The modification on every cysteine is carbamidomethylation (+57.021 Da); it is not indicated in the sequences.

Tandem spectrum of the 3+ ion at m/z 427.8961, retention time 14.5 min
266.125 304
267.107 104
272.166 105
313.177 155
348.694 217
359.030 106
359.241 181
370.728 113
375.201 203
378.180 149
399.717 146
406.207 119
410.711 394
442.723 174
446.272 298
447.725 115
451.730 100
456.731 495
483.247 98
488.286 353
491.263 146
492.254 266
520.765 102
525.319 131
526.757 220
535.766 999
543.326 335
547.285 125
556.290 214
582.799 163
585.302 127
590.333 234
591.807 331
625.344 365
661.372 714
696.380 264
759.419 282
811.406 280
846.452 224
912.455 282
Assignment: VAAGHSPMDLKR (99%)
Modifications: none | Molecular formula: C54H92N18O16S | Calculated mass: 1280.6659 Da | Share of listed intensity explained: 19% | Cleavages seen: 6 of 11 | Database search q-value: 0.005 | Taxon: Myxococcus xanthus | Precursor neutral mass: 1280.666 Da | Stretches of unproven order: P7-R12
Fragment matches: y8-H2O++ = 483.247, y8++ = 492.254, y9++ = 520.765, y10-H2O++ = 547.285, y10++ = 556.290, y11-H2O++ = 582.799, y11++ = 591.807, y6 = 759.419, y7 = 846.452

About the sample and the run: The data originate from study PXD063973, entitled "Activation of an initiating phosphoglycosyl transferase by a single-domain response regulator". Sampled organism(s): Myxococcus xanthus DK 1622. Conditions of this sample: strain: DK1622 background; material: cells. The proteins were cleaved with trypsin. The measurements used Orbitrap Exploris 480 as the mass spectrometer and HCD for fragmentation.